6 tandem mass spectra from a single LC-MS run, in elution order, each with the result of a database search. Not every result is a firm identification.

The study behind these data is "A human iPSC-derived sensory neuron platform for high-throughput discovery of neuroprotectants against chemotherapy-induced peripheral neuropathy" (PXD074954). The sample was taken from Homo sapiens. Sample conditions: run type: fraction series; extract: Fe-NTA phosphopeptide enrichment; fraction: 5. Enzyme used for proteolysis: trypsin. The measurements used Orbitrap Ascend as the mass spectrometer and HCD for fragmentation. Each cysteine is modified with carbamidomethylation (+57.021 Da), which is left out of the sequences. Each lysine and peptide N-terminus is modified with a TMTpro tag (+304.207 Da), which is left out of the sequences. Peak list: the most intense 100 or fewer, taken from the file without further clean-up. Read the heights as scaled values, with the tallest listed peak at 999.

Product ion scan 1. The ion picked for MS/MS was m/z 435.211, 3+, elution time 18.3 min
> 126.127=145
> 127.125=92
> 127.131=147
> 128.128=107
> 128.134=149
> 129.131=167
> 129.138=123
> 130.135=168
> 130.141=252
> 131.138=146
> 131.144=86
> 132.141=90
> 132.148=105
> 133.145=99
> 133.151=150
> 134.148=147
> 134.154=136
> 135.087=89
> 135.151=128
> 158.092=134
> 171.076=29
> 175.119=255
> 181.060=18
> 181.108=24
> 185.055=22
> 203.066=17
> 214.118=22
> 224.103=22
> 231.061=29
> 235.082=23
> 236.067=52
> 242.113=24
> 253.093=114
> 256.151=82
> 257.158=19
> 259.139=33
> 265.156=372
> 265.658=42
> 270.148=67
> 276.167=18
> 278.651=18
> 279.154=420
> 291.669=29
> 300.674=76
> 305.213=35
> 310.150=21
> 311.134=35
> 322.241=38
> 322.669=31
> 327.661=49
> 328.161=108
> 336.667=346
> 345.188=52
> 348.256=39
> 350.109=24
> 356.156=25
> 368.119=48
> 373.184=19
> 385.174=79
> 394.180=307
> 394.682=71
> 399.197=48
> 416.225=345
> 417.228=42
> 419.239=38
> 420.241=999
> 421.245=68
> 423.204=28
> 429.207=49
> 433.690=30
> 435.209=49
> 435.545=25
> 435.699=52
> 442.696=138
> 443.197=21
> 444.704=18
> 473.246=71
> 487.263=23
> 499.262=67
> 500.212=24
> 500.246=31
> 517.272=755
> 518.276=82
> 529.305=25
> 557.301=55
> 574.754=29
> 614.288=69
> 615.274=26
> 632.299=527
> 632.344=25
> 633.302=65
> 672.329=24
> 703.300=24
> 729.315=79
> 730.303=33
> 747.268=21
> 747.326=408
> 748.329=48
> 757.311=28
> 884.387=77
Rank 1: DHDDTAS[Dehydrated]TR
Probability: 85%
Alternatives: something else 15%
Modifications: dehydration on S7; Measured neutral mass: 1302.611 Da; Order not fixed by the main ion series: none
Peak assignments:
  126.13 reporter
  127.13 reporter
  127.13 reporter
  128.13 reporter
  128.13 reporter
  129.13 reporter
  129.14 reporter
  130.14 reporter
  130.14 reporter
  131.14 reporter
  131.14 reporter
  132.14 reporter
  132.15 reporter
  133.15 reporter
  133.15 reporter
  134.15 reporter
  134.15 reporter
  135.15 reporter
  158.09 y1-NH3
  171.08 int S[Dehydrated]T
  175.12 y1
  203.07 int DD-CO
  224.10 int TAS[Dehydrated]-H2O
  231.06 int DD
  242.11 int TAS[Dehydrated]
  253.09 int HD
  259.14 y5^2
  270.15 b2-H2O^2
  276.17 y2
  279.15 b2^2
  305.21 cleaved tag
  327.66 b3-H2O^2
  328.16 y3-NH3
  336.67 b3^2
  345.19 y3
  368.12 int HDD
  385.17 b4-H2O^2
  394.18 b4^2
  394.68 b4^2 iso1
  399.20 y4-NH3
  416.23 y4
  417.23 y4 iso1
  420.24 b1
  421.25 b1 iso1
  429.21 precursor-H2O^3
  435.21 precursor^3
  435.55 precursor^3 iso1
  442.70 y8^2
  443.20 y8^2 iso1
  444.70 b5^2
  499.26 y5-H2O
  500.25 y5-NH3
  517.27 y5
  518.28 y5 iso1
  529.31 a2
  557.30 b2
  614.29 y6-H2O
  615.27 y6-NH3
  632.30 y6
  633.30 y6 iso1
  672.33 b3
  729.32 y7-H2O
  730.30 y7-NH3
  747.33 y7
  748.33 y7 iso1
  884.39 y8

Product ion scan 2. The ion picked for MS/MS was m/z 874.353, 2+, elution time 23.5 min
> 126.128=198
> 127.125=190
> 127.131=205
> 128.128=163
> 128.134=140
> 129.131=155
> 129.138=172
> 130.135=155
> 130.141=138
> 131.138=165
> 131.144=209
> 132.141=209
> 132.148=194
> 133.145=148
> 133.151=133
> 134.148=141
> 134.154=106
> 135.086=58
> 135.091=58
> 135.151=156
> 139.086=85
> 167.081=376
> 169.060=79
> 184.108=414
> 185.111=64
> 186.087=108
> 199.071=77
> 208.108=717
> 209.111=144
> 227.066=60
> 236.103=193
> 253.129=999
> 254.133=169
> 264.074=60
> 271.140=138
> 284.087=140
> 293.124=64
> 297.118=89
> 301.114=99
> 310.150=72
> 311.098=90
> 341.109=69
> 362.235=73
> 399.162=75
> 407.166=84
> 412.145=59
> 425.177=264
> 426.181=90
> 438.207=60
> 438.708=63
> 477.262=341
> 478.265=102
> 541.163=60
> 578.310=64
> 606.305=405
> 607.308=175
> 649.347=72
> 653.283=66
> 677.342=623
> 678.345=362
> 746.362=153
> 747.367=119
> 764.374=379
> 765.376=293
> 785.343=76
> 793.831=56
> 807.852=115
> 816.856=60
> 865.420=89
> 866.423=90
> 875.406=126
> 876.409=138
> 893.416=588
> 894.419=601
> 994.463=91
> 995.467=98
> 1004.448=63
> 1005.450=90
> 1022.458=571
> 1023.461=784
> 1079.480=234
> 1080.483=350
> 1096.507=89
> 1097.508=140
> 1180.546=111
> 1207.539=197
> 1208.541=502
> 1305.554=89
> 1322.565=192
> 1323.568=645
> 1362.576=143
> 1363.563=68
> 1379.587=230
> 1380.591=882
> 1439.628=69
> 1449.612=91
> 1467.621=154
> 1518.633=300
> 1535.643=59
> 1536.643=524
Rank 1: GDEASEEGQNGSS[Phospho]P
Probability: 70%
Alternatives: GDEASEEGQNGS[Phospho]SP 25%
The peaks do not settle the modification site.
Measured neutral mass: 1746.691 Da
Peak assignments under the best match:
  126.13 reporter
  127.13 reporter
  127.13 reporter
  128.13 reporter
  128.13 reporter
  129.13 reporter
  129.14 reporter
  130.14 reporter
  130.14 reporter
  131.14 reporter
  131.14 reporter
  132.14 reporter
  132.15 reporter
  133.15 reporter
  133.15 reporter
  134.15 reporter
  134.15 reporter
  135.15 reporter
  362.24 b1
  477.26 b2
  478.27 b2 iso1
  541.16 y5
  578.31 a3
  606.31 b3
  607.31 b3 iso1
  649.35 a4
  677.34 b4
  678.35 b4 iso1
  746.36 b5-H2O
  747.37 b5-H2O iso1
  764.37 b5
  765.38 b5 iso1
  865.42 a6
  866.42 a6 iso1
  893.42 b6
  894.42 b6 iso1
  994.46 a7
  995.47 a7 iso1
  1004.45 b7-H2O
  1022.46 b7
  1079.48 b8
  1207.54 b9

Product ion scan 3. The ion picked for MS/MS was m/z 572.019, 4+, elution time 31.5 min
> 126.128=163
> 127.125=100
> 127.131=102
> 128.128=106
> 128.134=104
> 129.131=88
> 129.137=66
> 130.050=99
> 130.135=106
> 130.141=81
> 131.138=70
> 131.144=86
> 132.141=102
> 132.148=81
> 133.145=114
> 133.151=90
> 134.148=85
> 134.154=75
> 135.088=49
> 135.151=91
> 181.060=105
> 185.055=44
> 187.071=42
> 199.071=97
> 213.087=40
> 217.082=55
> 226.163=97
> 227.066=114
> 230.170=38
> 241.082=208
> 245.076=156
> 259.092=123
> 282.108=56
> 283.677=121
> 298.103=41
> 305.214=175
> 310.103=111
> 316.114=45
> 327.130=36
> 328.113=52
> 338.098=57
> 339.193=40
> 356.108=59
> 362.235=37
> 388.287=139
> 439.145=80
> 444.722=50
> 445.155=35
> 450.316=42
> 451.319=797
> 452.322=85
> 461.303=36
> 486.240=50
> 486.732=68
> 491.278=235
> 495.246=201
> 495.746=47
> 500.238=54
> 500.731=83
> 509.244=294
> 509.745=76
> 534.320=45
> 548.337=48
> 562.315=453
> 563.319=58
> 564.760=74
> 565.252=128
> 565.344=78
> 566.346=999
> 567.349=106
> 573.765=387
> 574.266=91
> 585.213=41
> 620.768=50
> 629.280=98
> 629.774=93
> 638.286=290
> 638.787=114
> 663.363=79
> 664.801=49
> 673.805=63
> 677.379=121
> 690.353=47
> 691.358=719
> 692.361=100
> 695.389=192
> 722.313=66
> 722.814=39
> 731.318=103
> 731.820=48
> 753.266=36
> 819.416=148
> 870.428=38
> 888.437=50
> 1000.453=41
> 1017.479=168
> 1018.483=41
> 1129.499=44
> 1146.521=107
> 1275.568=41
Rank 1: GEAEQS[Dehydrated]EEEADEEDK
Probability: 90%
Modifications: dehydration on S6; Measured neutral mass: 2284.047 Da; Order not fixed by the main ion series: A10-E12
Peak assignments:
  126.13 reporter
  127.13 reporter
  127.13 reporter
  128.13 reporter
  128.13 reporter
  129.13 reporter
  129.14 reporter
  130.14 reporter
  130.14 reporter
  131.14 reporter
  131.14 reporter
  132.14 reporter
  132.15 reporter
  133.15 reporter
  133.15 reporter
  134.15 reporter
  134.15 reporter
  135.15 reporter
  181.06 int S[Dehydrated]E-H2O
  187.07 int AD
  199.07 int S[Dehydrated]E
  217.08 int DE-CO
  226.16 y1^2
  227.07 int DE-H2O
  241.08 int EE-H2O
  245.08 int DE
  259.09 int EE
  283.68 y2^2
  298.10 int EAD-H2O
  305.21 cleaved tag
  310.10 int S[Dehydrated]EE-H2O
  316.11 int EAD
  327.13 int EQS[Dehydrated]
  328.11 int S[Dehydrated]EE
  339.19 y3-H2O^2
  362.24 b1
  445.16 int EEAD
  451.32 y1
  452.32 y1 iso1
  491.28 b2
  534.32 a3
  548.34 y2-H2O
  562.32 b3
  563.32 b3 iso1
  566.35 y2
  567.35 y2 iso1
  663.36 a4
  677.38 y3-H2O
  691.36 b4
  692.36 b4 iso1
  695.39 y3
  819.42 b5
  870.43 b6-H2O
  888.44 b6
  1000.45 b7-NH3
  1017.48 b7
  1018.48 b7 iso1
  1129.50 b8-NH3
  1146.52 b8
  1275.57 b9

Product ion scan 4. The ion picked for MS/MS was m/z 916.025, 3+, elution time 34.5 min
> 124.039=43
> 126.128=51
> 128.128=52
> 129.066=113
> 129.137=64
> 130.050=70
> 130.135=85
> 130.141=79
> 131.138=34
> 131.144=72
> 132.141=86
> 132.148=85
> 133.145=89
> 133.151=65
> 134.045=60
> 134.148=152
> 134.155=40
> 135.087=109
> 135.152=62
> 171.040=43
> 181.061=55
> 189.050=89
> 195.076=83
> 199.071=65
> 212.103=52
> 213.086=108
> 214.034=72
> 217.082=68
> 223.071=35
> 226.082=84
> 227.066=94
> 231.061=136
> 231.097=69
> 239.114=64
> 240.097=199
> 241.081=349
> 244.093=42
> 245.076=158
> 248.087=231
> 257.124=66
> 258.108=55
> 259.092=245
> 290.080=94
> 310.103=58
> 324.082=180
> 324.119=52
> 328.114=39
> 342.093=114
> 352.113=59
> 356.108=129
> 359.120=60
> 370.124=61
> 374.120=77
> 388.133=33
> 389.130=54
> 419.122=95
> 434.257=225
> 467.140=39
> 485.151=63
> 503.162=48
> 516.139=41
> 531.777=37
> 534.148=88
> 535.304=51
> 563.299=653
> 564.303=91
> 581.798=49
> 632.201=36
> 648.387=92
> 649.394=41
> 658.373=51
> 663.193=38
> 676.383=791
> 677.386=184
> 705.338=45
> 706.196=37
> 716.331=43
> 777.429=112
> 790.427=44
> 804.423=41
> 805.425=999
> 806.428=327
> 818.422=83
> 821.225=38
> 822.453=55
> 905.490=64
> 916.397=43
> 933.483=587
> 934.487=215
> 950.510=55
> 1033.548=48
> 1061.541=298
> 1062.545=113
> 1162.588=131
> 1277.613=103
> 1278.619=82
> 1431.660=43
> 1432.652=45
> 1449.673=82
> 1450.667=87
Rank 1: EELEQQTDGDCEEDEEEEND
Probability: 99%
Modifications: only the fixed ones; Measured neutral mass: 2745.053 Da; Order not fixed by the main ion series: G9-D10, C11-E18, N19-D20
Peak assignments:
  126.13 reporter
  128.13 reporter
  129.14 reporter
  130.14 reporter
  130.14 reporter
  131.14 reporter
  131.14 reporter
  132.14 reporter
  132.15 reporter
  133.15 reporter
  133.15 reporter
  134.15 reporter
  134.16 reporter
  135.15 reporter
  199.07 int TD-H2O
  217.08 int TD
  226.08 int EN-H2O
  227.07 int ED-H2O
  231.06 y2-NH3
  231.10 int EE-CO
  240.10 int EQ-H2O
  241.08 int EE-H2O
  244.09 int EN
  245.08 int ED
  248.09 y2
  257.12 int QQ
  258.11 int EQ
  259.09 int EE
  290.08 int CE
  356.11 int EED-H2O
  359.12 y3-H2O
  370.12 int EEE-H2O
  374.12 int EED
  388.13 int EEE
  389.13 int TDGD
  419.12 int CEE
  434.26 b1
  503.16 int EEDE
  534.15 int DCEE
  535.30 a2
  563.30 b2
  564.30 b2 iso1
  648.39 a3
  649.39 a3 iso1
  658.37 b3-H2O
  676.38 b3
  677.39 b3 iso1
  777.43 a4
  805.43 b4
  806.43 b4 iso1
  905.49 a5
  933.48 b5
  934.49 b5 iso1
  1033.55 a6
  1061.54 b6
  1062.55 b6 iso1
  1162.59 b7
  1277.61 b8
  1278.62 b8 iso1
  1431.66 b10-H2O
  1432.65 b10-H2O iso1
  1449.67 b10
  1450.67 b10 iso1

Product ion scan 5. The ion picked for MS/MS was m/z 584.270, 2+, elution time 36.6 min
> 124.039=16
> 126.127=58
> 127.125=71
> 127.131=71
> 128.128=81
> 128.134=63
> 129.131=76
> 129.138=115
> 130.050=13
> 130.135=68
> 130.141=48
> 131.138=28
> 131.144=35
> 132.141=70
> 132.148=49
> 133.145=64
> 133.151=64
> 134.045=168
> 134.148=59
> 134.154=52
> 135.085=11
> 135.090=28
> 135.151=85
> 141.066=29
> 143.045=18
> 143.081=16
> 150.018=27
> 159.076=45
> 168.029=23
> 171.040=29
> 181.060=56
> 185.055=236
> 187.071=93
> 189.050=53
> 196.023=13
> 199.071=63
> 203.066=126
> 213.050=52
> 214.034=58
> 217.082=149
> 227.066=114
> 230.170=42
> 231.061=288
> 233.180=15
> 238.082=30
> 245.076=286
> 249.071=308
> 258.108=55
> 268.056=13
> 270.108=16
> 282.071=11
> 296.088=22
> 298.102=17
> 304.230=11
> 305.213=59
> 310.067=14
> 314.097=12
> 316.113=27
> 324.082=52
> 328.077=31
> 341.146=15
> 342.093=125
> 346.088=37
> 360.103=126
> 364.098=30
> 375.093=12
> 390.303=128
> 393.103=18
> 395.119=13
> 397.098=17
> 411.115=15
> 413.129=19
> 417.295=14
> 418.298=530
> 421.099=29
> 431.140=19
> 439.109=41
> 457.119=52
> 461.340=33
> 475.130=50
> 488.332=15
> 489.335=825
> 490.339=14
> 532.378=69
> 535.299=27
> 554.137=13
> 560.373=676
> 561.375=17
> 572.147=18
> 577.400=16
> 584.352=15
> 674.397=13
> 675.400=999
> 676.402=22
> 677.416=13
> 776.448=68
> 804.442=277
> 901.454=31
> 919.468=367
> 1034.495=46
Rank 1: LAADEDDD
Probability: 99%
Modifications: only the fixed ones; Measured neutral mass: 1166.525 Da; Order not fixed by the main ion series: none
Peak assignments:
  126.13 reporter
  127.13 reporter
  127.13 reporter
  128.13 reporter
  128.13 reporter
  129.13 reporter
  129.14 reporter
  130.14 reporter
  130.14 reporter
  131.14 reporter
  131.14 reporter
  132.14 reporter
  132.15 reporter
  133.15 reporter
  133.15 reporter
  134.15 reporter
  134.15 reporter
  135.15 reporter
  143.08 int AA
  159.08 int AD-CO
  187.07 int AD
  217.08 int DE-CO
  227.07 int DE-H2O
  231.06 y2-H2O
  245.08 int DE
  249.07 y2
  258.11 int AAD
  298.10 int ADE-H2O
  305.21 cleaved tag
  316.11 int ADE
  342.09 int DED-H2O
  346.09 y3-H2O
  360.10 int DED
  364.10 y3
  390.30 a1
  418.30 b1
  431.14 int ADED
  461.34 a2
  475.13 y4-H2O
  489.34 b2
  490.34 b2 iso1
  532.38 a3
  560.37 b3
  561.38 b3 iso1
  675.40 b4
  676.40 b4 iso1
  776.45 a5
  804.44 b5
  901.45 b6-H2O
  919.47 b6
  1034.50 b7

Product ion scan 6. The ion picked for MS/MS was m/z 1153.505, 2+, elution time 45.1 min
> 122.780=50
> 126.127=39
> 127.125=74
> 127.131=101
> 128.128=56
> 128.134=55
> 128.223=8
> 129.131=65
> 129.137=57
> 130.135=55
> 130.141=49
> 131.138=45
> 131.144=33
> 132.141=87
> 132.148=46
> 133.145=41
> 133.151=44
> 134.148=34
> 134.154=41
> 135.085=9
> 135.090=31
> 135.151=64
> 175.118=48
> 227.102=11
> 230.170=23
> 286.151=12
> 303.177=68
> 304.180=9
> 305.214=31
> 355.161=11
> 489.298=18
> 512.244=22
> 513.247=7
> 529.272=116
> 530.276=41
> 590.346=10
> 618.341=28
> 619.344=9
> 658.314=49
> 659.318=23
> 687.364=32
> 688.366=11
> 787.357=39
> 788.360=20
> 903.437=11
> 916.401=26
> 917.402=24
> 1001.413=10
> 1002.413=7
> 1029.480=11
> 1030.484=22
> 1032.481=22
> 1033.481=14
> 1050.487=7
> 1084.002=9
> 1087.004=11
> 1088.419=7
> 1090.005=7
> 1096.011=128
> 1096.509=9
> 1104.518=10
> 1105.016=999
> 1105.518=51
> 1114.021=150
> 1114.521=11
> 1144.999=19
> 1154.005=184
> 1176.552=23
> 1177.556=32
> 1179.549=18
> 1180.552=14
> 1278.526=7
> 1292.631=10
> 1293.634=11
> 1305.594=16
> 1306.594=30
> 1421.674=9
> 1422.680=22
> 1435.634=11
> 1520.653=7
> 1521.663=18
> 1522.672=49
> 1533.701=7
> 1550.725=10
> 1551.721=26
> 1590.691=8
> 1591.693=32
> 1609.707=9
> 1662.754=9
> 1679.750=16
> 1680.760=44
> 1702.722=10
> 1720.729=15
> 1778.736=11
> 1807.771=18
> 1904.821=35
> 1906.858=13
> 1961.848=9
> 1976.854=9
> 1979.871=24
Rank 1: PSES[Phospho]SEEFLEEEPEQR
Probability: 98%
Modifications: phosphorylation on S4; Measured neutral mass: 2304.995 Da; Order not fixed by the main ion series: P1-S2, S5-E6, P13-E14
Peak assignments:
  126.13 reporter
  127.13 reporter
  127.13 reporter
  128.13 reporter
  128.13 reporter
  129.13 reporter
  129.14 reporter
  130.14 reporter
  130.14 reporter
  131.14 reporter
  131.14 reporter
  132.14 reporter
  132.15 reporter
  133.15 reporter
  133.15 reporter
  134.15 reporter
  134.15 reporter
  135.15 reporter
  175.12 y1
  286.15 y2-NH3
  303.18 y2
  304.18 y2 iso1
  305.21 cleaved tag
  355.16 int PEQ
  489.30 b2
  512.24 y4-NH3
  513.25 y4-NH3 iso1
  529.27 y4
  530.28 y4 iso1
  590.35 a3
  618.34 b3
  619.34 b3 iso1
  658.31 y5
  659.32 y5 iso1
  687.36 b4-H3PO4
  688.37 b4-H3PO4 iso1
  787.36 y6
  788.36 y6 iso1
  903.44 b6-H3PO4
  916.40 y7
  917.40 y7 iso1
  1001.41 b6
  1002.41 b6 iso1
  1029.48 y8
  1032.48 b7-H3PO4
  1033.48 b7-H3PO4 iso1
  1104.52 precursor-H3PO4^2
  1145.00 precursor-NH3^2
  1176.55 y9
  1177.56 y9 iso1
  1179.55 b8-H3PO4
  1180.55 b8-H3PO4 iso1
  1292.63 b9-H3PO4
  1293.63 b9-H3PO4 iso1
  1305.59 y10
  1421.67 b10-H3PO4
  1521.66 y12
  1550.73 b11-H3PO4
  1590.69 y13-H3PO4
  1679.75 b12-H3PO4